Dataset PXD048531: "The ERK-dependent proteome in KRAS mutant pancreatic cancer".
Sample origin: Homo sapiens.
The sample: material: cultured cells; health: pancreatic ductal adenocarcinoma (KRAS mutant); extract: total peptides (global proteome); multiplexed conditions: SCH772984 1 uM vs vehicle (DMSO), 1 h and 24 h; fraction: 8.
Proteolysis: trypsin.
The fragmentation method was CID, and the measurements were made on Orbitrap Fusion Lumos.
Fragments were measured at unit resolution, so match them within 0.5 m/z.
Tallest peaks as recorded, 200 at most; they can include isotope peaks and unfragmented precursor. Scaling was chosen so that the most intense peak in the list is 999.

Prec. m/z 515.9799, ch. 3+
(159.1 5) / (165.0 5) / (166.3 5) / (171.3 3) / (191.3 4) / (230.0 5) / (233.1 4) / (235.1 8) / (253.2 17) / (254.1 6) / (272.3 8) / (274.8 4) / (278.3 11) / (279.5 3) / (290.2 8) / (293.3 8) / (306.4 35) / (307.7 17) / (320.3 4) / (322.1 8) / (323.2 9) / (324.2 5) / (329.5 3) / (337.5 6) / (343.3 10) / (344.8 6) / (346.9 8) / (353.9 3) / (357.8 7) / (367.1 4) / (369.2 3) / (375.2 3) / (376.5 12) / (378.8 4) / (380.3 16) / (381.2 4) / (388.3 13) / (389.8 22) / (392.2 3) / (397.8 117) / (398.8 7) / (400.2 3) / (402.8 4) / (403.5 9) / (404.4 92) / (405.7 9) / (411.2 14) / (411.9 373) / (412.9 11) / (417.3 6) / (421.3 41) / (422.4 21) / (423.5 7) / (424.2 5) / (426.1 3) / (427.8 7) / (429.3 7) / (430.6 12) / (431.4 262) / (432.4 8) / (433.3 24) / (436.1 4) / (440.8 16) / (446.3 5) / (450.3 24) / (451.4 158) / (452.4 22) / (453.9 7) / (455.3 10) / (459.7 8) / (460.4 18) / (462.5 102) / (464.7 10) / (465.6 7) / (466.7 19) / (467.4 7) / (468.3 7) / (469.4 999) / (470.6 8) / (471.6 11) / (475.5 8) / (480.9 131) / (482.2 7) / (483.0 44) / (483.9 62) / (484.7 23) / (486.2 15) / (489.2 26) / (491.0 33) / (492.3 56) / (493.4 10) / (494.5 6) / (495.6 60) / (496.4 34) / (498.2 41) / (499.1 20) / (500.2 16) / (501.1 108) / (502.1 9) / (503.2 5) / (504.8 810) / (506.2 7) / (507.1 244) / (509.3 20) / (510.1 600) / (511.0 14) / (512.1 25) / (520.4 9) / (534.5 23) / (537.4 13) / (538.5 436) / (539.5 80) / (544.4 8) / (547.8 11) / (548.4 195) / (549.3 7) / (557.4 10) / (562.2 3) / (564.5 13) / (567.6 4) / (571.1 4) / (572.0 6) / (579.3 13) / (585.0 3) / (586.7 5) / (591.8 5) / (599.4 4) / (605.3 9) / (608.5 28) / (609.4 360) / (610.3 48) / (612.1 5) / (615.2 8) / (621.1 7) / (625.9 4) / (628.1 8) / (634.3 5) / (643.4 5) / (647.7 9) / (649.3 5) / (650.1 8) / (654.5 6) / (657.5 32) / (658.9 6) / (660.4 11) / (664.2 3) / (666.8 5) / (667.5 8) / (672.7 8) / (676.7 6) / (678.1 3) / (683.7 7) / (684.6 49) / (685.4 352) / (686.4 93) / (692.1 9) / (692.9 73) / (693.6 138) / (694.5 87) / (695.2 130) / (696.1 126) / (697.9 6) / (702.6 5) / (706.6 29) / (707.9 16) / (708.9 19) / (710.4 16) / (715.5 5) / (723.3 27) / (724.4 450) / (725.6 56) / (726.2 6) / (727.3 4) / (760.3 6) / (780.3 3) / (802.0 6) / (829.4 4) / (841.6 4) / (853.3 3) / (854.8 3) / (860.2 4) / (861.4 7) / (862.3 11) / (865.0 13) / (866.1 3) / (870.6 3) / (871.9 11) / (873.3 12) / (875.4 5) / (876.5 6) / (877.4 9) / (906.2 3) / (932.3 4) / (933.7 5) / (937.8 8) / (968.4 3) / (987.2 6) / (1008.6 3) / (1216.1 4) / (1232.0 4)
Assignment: [TMTpro]-VLPAHDASK[TMTpro] (prob. 0.99)
Calculated monoisotopic mass: 1544.9172 Da; Error: +0.5 ppm; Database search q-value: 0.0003; Species: Homo sapiens; Residues whose order the peaks leave open: L2-A4
Fragment annotation: 404.4 b1+, 411.9 b5++, 431.4 y5++, 433.3 y1-H2O+, 451.4 y1+, 452.4 y1+ isotope, 469.4 b6++, 504.8 b7++, 510.1 prec-H2O+++, 538.5 y2+, 539.5 y2+ isotope, 548.4 b8++, 609.4 y3+, 610.3 y3+ isotope, 685.4 b4+, 686.4 b4+ isotope, 724.4 y4+, 725.6 y4+ isotope